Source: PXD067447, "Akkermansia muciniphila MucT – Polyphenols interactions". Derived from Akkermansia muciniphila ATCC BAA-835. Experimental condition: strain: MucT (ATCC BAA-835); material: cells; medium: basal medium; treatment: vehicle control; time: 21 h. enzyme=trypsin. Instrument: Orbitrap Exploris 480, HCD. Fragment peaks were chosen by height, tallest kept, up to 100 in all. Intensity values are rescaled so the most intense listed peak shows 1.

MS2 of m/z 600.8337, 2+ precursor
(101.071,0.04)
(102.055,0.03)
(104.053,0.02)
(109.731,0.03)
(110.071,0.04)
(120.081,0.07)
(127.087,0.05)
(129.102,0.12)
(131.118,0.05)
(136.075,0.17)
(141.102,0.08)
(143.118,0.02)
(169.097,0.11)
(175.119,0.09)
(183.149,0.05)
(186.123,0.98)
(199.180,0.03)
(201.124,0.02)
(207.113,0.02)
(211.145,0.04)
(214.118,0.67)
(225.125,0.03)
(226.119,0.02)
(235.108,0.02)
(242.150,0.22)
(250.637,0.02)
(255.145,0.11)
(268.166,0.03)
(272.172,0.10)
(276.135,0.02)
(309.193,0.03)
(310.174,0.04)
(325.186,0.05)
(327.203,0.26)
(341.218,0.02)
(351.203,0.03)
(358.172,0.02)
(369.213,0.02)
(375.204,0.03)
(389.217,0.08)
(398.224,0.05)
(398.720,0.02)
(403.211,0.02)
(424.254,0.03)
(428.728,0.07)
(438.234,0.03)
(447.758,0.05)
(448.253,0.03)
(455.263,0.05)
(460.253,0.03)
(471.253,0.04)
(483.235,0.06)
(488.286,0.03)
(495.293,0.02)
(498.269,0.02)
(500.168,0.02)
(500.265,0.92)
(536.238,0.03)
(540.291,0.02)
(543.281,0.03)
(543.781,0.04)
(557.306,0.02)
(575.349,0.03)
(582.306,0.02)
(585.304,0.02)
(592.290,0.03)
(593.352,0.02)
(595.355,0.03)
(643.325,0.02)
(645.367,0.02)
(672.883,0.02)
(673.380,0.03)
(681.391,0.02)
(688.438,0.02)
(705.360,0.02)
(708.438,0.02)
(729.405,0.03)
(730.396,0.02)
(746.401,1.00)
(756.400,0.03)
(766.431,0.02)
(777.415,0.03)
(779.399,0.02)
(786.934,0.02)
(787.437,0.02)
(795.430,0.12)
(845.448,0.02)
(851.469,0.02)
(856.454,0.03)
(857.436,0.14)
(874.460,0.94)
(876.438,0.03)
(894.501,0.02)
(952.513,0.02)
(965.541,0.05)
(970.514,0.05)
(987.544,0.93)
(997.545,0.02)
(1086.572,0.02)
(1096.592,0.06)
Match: NVLQFVPMPR (0.99)
PTMs: none; Theoretical neutral mass: 1199.6485 Da; Mass error: +3.6 ppm; Intensity explained: 74%; Backbone bonds with an ion: 7 of 9; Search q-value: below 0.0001; Protein match: L-glutamate gamma-semialdehyde dehydrogenase (Amuc_2066, B2UPA5); Protein positions: 713-722; Organism: Akkermansia muciniphila; Precursor neutral mass: 1199.653 Da
Marked peaks: 101.07 -> Imm-Q; 104.05 -> Imm-M; 120.08 -> Imm-F; 175.12 -> y(1); 186.12 -> a(2); 214.12 -> b(2); 242.15 -> int LQ; 255.15 -> y(2)-NH3; 272.17 -> y(2); 276.14 -> int QF; 309.19 -> b(3)-H2O; 310.17 -> b(3)-NH3; 327.20 -> b(3); 341.22 -> int VLQ; 375.20 -> int QFV; 389.22 -> int LQF; 403.21 -> y(3); 438.23 -> b(4)-NH3; 455.26 -> b(4); 483.24 -> y(4)-NH3; 488.29 -> int VLQF; 500.27 -> y(4); 582.31 -> y(5)-NH3; 585.30 -> b(5)-NH3; 746.40 -> y(6); 857.44 -> y(7)-NH3; 874.46 -> y(7); 970.51 -> y(8)-NH3; 987.54 -> y(8)